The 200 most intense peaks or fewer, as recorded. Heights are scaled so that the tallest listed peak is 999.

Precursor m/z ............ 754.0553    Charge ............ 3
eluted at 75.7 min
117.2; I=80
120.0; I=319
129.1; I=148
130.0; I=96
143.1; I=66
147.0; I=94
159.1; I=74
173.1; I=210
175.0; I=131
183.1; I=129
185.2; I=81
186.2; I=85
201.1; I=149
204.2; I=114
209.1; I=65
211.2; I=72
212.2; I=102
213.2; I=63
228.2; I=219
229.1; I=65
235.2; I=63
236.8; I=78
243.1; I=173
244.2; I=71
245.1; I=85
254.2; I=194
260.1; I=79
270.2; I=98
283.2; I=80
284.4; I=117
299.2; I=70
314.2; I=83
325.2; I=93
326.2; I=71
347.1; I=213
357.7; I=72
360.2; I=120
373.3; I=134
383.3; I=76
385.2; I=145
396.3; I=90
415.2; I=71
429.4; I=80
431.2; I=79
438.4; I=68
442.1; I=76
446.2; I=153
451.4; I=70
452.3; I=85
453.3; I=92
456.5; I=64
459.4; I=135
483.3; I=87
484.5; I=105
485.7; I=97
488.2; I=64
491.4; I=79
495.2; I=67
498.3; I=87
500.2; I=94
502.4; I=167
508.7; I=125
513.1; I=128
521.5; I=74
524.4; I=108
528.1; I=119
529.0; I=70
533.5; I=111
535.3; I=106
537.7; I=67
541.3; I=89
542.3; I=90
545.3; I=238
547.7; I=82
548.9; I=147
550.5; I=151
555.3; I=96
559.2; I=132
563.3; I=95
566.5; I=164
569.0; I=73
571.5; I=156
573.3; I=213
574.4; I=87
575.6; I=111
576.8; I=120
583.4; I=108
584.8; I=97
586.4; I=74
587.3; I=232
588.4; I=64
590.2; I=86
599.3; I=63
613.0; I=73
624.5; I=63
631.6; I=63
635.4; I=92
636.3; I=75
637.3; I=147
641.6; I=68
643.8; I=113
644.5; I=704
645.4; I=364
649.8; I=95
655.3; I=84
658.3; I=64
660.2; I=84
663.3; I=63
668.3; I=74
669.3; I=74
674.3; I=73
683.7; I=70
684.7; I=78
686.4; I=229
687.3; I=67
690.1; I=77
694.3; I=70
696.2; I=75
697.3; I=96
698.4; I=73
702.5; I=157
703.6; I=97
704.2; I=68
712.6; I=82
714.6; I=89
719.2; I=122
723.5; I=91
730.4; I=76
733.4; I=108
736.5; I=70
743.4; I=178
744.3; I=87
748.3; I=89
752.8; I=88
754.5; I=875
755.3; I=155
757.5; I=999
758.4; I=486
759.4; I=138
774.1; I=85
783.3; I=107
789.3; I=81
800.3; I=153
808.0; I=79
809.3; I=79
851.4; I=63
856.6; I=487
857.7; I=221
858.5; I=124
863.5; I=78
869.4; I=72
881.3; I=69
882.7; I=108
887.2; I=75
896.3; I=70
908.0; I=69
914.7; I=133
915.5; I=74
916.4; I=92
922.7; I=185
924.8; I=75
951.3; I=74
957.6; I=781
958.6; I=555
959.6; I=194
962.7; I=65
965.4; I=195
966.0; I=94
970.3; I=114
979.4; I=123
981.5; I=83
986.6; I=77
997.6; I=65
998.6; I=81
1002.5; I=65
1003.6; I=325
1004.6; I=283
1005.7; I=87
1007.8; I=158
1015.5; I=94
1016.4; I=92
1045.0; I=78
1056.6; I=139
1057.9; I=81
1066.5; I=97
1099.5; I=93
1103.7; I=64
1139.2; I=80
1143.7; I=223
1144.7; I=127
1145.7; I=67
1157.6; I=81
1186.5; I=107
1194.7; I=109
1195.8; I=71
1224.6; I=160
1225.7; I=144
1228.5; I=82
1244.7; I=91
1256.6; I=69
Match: VQDDEVGDGTTSVTVLAAELLK, probability 99%
Molecular formula: C96H162N24O38 | Calculated mass: 2259.1482 Da | Error: -1.8 ppm | Intensity explained: 28% | Bonds covered: 14 of 21 | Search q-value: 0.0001 | Source protein: T-complex protein 1 subunit beta (A0A913XD81) | Protein's organism: Exaiptasia diaphana | Neutral mass: 2259.144 Da | Residues the ladder does not order: V1-Q2, D3-E5, D8-T10, L20-K22
Fragment matches: 757.5 = y7+, 957.6 = y9+, 644.5 = y6+, 958.6 = y9+ 13C, 856.6 = y8+, 758.4 = y7+ 13C, 645.4 = y6+ 13C, 587.3 = b5+, 686.4 = b6+, 1143.7 = y11+, 857.7 = y8+ 13C, 228.2 = b2+, 573.3 = y5+, 743.4 = b7+, 502.4 = y4+, 1056.6 = y10+, 373.3 = y3+, 1144.7 = y11+ 13C, 555.3 = y5-H2O+, 325.2 = b3-H2O+, 1244.7 = y12+, 744.3 = b7+ 13C, 574.4 = y5+ 13C, 668.3 = b6-H2O+, 211.2 = b2-NH3+, 687.3 = b6+ 13C, 588.4 = b5+ 13C

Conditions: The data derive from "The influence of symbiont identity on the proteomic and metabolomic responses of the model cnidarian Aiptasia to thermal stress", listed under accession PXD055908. The biological material was derived from Exaiptasia diaphana. Sample details: material: host tissue fraction (symbionts removed). Cleavage enzyme: trypsin. Acquired on Orbitrap Fusion Lumos with HCD. Expect fragment mass errors of up to 0.5 m/z.